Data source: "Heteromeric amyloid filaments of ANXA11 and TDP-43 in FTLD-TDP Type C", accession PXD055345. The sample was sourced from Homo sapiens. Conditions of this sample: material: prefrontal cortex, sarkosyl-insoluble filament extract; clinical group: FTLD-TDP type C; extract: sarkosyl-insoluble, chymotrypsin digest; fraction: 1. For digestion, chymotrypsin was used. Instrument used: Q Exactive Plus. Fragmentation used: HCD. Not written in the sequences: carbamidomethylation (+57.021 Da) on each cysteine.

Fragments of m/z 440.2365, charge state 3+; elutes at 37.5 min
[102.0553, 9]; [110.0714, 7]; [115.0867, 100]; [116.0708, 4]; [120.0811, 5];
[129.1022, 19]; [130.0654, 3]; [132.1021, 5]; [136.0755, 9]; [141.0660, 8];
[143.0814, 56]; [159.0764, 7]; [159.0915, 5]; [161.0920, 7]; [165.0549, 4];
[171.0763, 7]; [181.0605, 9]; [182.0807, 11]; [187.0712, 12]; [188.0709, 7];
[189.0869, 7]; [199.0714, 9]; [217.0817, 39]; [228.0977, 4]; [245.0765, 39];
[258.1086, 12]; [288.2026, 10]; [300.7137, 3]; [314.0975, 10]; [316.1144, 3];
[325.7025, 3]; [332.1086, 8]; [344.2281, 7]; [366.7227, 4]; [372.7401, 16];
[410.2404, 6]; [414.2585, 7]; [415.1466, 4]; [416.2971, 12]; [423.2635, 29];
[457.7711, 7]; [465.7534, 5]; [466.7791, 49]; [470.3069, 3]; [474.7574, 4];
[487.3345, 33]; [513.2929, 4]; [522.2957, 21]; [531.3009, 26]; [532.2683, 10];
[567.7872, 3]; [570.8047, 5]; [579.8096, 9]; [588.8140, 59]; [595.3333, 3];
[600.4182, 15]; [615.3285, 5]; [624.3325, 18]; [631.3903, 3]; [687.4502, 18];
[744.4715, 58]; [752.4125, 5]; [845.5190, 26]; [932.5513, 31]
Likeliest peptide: AADESTGSIAKRL
Posterior probability: 99%
Modifications: none | Formula: C54H95N17O21 | Calculated monoisotopic mass: 1317.6888 Da | Cleavages seen: 12 of 12 | Taxon: Homo sapiens | Order taken from the database: none
Peaks accounted for: 132.1021 is y1, 288.2026 is y2, 416.2971 is y3, 487.3345 is y4, 600.4182 is y5, 300.7137 is y5++, 687.4502 is y6, 344.2281 is y6++, 744.4715 is y7, 372.7401 is y7++, 845.5190 is y8, 423.2635 is y8++, 932.5513 is y9, 466.7791 is y9++, 531.3009 is y10++, 588.8140 is y11++, 624.3325 is y12++, 143.0814 is b2, 258.1086 is b3, 470.3069 is y4-NH3, 414.2585 is y8-H2O++, 457.7711 is y9-H2O++, 522.2957 is y10-H2O++, 579.8096 is y11-H2O++, 615.3285 is y12-H2O++, 115.0867 is a2, 141.0660 is internal TG-H2O, 159.0764 is internal TG, 161.0920 is internal ST-CO, 171.0763 is internal ST-H2O, 187.0712 is internal AD, 189.0869 is internal ST, 199.0714 is internal ES-H2O, 217.0817 is internal ES, 245.0765 is internal DE, 314.0975 is internal DES-H2O, 316.1144 is internal ADE, 332.1086 is internal DES, 102.0553 is imm(E)